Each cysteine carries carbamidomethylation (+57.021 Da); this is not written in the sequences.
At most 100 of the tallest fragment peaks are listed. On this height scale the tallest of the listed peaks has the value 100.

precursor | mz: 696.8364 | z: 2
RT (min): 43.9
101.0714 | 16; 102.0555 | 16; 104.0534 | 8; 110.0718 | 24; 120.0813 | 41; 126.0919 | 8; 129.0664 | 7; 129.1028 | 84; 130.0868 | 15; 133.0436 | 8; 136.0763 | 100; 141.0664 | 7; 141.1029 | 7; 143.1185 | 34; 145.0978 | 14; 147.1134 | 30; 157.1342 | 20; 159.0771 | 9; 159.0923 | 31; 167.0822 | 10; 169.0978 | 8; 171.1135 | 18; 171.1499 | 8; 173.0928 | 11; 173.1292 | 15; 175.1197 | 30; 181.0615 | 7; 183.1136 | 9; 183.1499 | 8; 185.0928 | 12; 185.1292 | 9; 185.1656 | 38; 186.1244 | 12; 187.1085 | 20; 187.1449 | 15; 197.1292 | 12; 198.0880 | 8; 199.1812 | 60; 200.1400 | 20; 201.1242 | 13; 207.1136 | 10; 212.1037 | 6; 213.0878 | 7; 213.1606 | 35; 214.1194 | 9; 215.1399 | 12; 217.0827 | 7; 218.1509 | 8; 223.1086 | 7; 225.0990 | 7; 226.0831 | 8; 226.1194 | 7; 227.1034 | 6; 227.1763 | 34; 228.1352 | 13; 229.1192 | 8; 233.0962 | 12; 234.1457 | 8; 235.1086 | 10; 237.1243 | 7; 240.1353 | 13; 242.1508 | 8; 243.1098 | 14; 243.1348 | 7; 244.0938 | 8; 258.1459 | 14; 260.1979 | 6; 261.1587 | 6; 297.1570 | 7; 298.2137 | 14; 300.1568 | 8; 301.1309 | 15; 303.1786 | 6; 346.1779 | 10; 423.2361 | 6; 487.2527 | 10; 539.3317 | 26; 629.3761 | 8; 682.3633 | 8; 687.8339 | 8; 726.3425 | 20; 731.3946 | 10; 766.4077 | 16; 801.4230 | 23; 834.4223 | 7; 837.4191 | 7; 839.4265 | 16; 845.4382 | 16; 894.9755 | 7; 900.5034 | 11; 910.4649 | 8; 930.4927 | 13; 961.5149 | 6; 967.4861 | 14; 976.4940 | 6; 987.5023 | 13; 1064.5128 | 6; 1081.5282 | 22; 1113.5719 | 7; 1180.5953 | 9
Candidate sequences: {"QNYWGDNVLGAR": "very strong, 99%"}
PTMs: none
Formula: C61H89N19O19
Calculated mass: 1391.6582 Da
Precursor error: +0.0 ppm
Bond coverage: 6 of 11
Precursor neutral mass: 1391.658 Da
Order taken from the database: Q1-N2, G5-D6, N7-L9, G10-A11
Marked peaks: 175.1197 (y1) | 303.1786 (y3) | 629.3761 (y6) | 801.4230 (y8) | 987.5023 (y9) | 243.1098 (b2) | 225.0990 (b2-H2O) | 226.0831 (b2-NH3) | 101.0714 (a1) | 687.8339 (p-H2O(2+)) | 136.0763 (imm. Y) | 159.0923 (imm. W)

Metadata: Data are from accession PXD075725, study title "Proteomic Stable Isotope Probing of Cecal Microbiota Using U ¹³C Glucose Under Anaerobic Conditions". Proteins were digested with trypsin. Instrument used: Orbitrap Fusion Lumos. Fragmentation used: HCD.